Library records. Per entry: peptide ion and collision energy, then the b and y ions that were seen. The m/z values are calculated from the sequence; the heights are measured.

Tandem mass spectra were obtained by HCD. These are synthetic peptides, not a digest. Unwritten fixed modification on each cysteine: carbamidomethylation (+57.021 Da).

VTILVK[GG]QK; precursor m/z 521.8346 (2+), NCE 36
147.113, 5 <y1> | 201.123, 41 <b2> | 275.171, 16 <y2> | 314.207, 5 <b3> |
427.292, 7 <b4> | 517.309, 87 <y3> | 616.378, 82 <y4> | 729.462, 100 <y5> |
842.546, 50 <y6> | 943.594, 20 <y7>

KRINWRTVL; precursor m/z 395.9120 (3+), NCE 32
132.102, 100 <y1> | 231.170, 9 <y2> | 398.287, 12 <b3> | 427.759, 48 <b6^2> |
478.283, 43 <b7^2> | 488.319, 35 <y4> | 512.330, 7 <b4> | 527.817, 20 <b8^2> |
529.317, 38 <y8^2> | 674.398, 25 <y5> | 698.410, 16 <b5> | 788.441, 7 <y6> |
901.525, 7 <y7>

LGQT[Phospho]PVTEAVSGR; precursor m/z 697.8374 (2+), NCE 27
171.113, 3 <b2> | 175.119, 3 <y1> | 232.140, 3 <y2> | 299.171, 11 <b3> |
319.172, 20 <y3> | 418.241, 9 <y4> | 458.248, 4 <y9^2> | 480.185, 13 <b4> |
489.278, 11 <y5> | 548.755, 2 <y10^2> | 612.785, 7 <y11^2> | 618.321, 12 <y6> |
641.295, 15 <y12^2> | 719.368, 27 <y7> | 818.437, 6 <y8> | 915.489, 100 <y9> |
1076.502, 3 <b10> | 1096.503, 7 <y10>

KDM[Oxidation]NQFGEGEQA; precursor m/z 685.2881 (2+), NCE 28
218.114, 84 <y2> | 244.129, 8 <b2> | 347.156, 7 <y3> | 391.165, 15 <b3> |
404.178, 10 <y4> | 419.182, 5 <b7^2> | 483.703, 13 <b8^2> | 505.208, 9 <b4> |
512.214, 20 <b9^2> | 533.220, 5 <y5> | 576.735, 37 <b10^2> | 590.242, 28 <y6> |
633.266, 43 <b5> | 737.310, 27 <y7> | 780.334, 71 <b6> | 837.356, 30 <b7> |
966.399, 100 <b8> | 1023.420, 41 <b9> | 1152.463, 94 <b10>

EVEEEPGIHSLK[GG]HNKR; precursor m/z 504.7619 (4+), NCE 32
175.119, 9 <y1> | 229.118, 6 <b2> | 277.662, 3 <y4^2> | 303.214, 2 <y2> |
378.548, 4 <y8^3> | 398.730, 4 <y5^2> | 416.242, 2 <y9^3> | 417.257, 7 <y3> |
435.250, 8 <y10^3> | 455.272, 3 <y6^2> | 467.600, 100 <y11^3> | 498.789, 15 <y7^2> |
554.316, 10 <y4> | 567.318, 46 <y8^2> | 623.860, 7 <y9^2> | 652.371, 25 <y10^2> |
700.897, 95 <y11^2> | 765.418, 5 <y12^2> | 796.454, 3 <y5> | 829.940, 3 <y13^2> |
909.538, 2 <y6> | 996.570, 5 <y7>

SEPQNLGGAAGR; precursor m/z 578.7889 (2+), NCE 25
217.082, 4 <b2> | 431.236, 1 <y5> | 470.752, 100 <y10^2> | 488.258, 10 <y6> |
601.342, 3 <y7> | 669.320, 2 <b6> | 715.385, 6 <y8> | 843.443, 1 <y9> |
940.496, 9 <y10>

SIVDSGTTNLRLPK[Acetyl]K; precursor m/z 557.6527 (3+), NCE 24
201.123, 15 <b2> | 300.192, 2 <b3> | 414.271, 1 <y3> | 556.843, 1 <y9^2> |
585.354, 6 <y10^2> | 628.870, 19 <y11^2> | 677.870, 1 <b13^2> | 686.383, 43 <y12^2> |
735.917, 100 <y13^2>

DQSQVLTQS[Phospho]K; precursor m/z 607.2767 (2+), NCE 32
147.113, 26 <y1> | 244.093, 100 <b2> | 314.111, 9 <y2> | 331.125, 13 <b3> |
459.183, 16 <b4> | 543.217, 40 <y4> | 656.302, 36 <y5> | 755.370, 27 <y6> |
970.461, 43 <y8>

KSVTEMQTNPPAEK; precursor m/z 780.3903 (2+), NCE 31
147.113, 7 <y1> | 216.134, 7 <b2> | 276.155, 7 <y2> | 315.203, 10 <b3> |
347.193, 3 <y3> | 416.250, 3 <b4> | 444.245, 21 <y4> | 541.298, 100 <y5> |
545.293, 10 <b5> | 655.341, 10 <y6> | 676.333, 7 <b6> | 756.389, 14 <y7> |
804.392, 7 <b7> | 884.447, 10 <y8> | 905.440, 7 <b8> | 1015.488, 21 <y9> |
1019.483, 38 <b9> | 1116.535, 7 <b10> | 1144.530, 14 <y10> | 1245.578, 24 <y11> |
1344.646, 10 <y12> | 1413.668, 7 <b13> | 1431.678, 17 <y13>

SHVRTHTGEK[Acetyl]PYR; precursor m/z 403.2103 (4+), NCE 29
175.119, 20 <y1> | 218.121, 18 <y3^2> | 225.098, 20 <b2> | 303.174, 1 <y4^2> |
324.167, 4 <b3> | 338.182, 20 <y2> | 359.691, 7 <b6^2> | 392.535, 1 <b10^3> |
410.215, 10 <b7^2> | 435.235, 100 <y3> | 438.725, 12 <b8^2> | 503.247, 35 <b9^2> |
581.315, 1 <b5> | 588.299, 3 <b10^2> | 605.341, 3 <y4> | 718.374, 11 <b6> |
876.443, 1 <b8> | 1005.486, 2 <b9>

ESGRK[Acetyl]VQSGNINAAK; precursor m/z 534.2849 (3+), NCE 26
147.113, 6 <y1> | 217.082, 4 <b2> | 218.150, 6 <y2> | 258.661, 1 <y5^2> |
289.187, 6 <y3> | 315.682, 2 <y6^2> | 344.193, 2 <y7^2> | 350.193, 9 <b6^2> |
387.709, 7 <y8^2> | 403.230, 18 <y4> | 414.222, 11 <b7^2> | 451.738, 7 <y9^2> |
457.738, 4 <b8^2> | 486.249, 1 <b9^2> | 501.272, 1 <y10^2> | 516.314, 14 <y5> |
543.270, 3 <b10^2> | 586.325, 1 <y11^2> | 599.812, 1 <b11^2> | 600.310, 4 <b5> |
630.357, 20 <y6> | 664.376, 2 <y12^2> | 687.378, 50 <y7> | 692.352, 2 <b13^2> |
692.886, 32 <y13^2> | 699.378, 14 <b6> | 736.402, 15 <y14^2> | 774.410, 100 <y8> |
827.437, 4 <b7> | 902.469, 33 <y9> | 1001.537, 2 <y10>

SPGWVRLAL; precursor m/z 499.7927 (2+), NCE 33
132.102, 8 <y1> | 185.092, 24 <b2> | 203.139, 4 <y2> | 242.114, 15 <b3> |
342.185, 4 <b6^2> | 398.727, 3 <b7^2> | 428.193, 4 <b4> | 434.245, 3 <b8^2> |
456.277, 62 <y8^2> | 472.324, 15 <y4> | 571.393, 49 <y5> | 757.472, 29 <y6> |
796.446, 2 <b7> | 814.493, 100 <y7> | 867.484, 3 <b8> | 911.546, 5 <y8>